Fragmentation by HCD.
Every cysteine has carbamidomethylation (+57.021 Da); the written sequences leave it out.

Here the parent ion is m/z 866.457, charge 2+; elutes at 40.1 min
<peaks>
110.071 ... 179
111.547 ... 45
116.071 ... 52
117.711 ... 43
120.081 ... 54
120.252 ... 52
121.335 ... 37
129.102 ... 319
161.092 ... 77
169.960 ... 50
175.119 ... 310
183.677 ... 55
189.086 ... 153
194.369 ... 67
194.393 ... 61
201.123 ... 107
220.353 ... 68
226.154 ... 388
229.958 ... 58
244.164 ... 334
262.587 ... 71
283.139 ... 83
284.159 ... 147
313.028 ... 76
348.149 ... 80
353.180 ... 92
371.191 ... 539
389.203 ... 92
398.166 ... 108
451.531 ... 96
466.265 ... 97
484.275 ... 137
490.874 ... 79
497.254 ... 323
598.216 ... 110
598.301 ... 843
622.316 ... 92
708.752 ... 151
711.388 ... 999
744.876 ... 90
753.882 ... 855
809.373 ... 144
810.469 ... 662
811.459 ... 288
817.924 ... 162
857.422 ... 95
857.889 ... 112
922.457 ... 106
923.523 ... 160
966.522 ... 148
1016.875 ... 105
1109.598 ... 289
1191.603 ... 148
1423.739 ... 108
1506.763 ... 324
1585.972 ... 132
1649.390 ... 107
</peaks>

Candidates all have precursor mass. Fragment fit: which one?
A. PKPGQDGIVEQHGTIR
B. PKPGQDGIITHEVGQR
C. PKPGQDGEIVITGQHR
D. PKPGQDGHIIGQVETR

C

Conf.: almost certain
Peak identities: immonium H at 110.071, y1 at 175.119, b2 at 226.154, internal PGQ at 283.139, internal PGQD at 398.166, y4 at 497.254, y5 at 598.301, y6 at 711.388, y14-H2O(2+) at 744.876, y14(2+) at 753.882, b8 at 809.373, y15(2+) at 817.924, b9 at 922.457, y10 at 1109.598, y14 at 1506.763